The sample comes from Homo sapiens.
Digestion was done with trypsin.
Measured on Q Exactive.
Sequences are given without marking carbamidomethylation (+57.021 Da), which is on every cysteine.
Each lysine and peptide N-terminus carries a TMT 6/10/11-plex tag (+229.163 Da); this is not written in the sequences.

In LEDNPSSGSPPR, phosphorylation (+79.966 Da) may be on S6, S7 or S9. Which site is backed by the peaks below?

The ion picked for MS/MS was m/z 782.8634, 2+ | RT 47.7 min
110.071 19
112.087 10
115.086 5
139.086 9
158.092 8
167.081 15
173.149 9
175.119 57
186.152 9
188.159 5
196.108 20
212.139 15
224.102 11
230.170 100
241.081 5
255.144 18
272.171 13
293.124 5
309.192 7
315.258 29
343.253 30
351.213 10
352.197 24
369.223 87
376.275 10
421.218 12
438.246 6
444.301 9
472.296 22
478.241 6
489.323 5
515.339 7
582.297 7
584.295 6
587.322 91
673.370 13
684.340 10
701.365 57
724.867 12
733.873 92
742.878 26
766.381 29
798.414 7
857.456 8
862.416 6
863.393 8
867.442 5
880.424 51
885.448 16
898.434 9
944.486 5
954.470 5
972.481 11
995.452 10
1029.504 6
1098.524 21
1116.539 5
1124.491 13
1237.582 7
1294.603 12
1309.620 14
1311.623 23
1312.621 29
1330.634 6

S9 bears the modification, and the peptide is LEDNPSSGS[+79.9663]PPR. Supporting ion data: b7 at 972.481 and b8 at 1029.504. Fit: S9, not S7. Localization to S9 is in line with b6 at 885.448, b7 at 972.481 and b8 at 1029.504; localization to S6 is not.

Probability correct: 99%
Matched peaks: tag ion at 230.170, p-H3PO4++ at 733.873, b3 at 587.322, y3 at 369.223, b4 at 701.365, y1 at 175.119, y9-H3PO4 at 880.424, b1 at 343.253, y8-H3PO4 at 766.381, a1 at 315.258, y3-NH3 at 352.197, b2 at 472.296, b9-H3PO4 at 1098.524, y2-NH3 at 255.144, b6 at 885.448, y11-H3PO4 at 1124.491, a4 at 673.370, y2 at 272.171, b7 at 972.481, imm(R-NH3) at 112.087, y3-H2O at 351.213, y10-H3PO4 at 995.452, b4-NH3 at 684.340, a2 at 444.301, a6 at 857.456, y1-NH3 at 158.092, b5 at 798.414, y6-H3PO4 at 582.297, b8 at 1029.504, y4-H3PO4 at 438.246, b7-H2O at 954.470, b6-H2O at 867.442, a7 at 944.486